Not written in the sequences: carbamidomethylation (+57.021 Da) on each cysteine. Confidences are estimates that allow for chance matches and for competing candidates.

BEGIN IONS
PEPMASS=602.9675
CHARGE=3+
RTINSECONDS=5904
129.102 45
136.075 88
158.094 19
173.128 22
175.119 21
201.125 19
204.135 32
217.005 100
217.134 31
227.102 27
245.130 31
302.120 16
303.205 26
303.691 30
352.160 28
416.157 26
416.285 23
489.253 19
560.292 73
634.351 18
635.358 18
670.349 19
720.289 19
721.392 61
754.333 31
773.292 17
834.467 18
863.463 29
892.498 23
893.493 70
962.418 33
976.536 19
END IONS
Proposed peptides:
1. GGPGM[Oxidation]PEMLSLSSMIVGK - 0.80
2. GGPGMPEM[Oxidation]LSLSSMIVGK - 0.10
Fragment annotation (best match): 129.10 (y1-H2O); 204.14 (y2); 303.21 (y3); 352.16 (b5-CH4SO); 416.16 (b5); 416.29 (y4); 634.35 (y6); 721.39 (y7); 773.29 (b8); 834.47 (y8)

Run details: The sample was taken from Streptococcus mutans serotype C. Conditions of this sample: material: cytoplasmic membrane; medium: Terleckyj defined medium; genotype: sfp deletion. Proteolytic enzyme: trypsin. Instrument for these spectra: Q Exactive HF.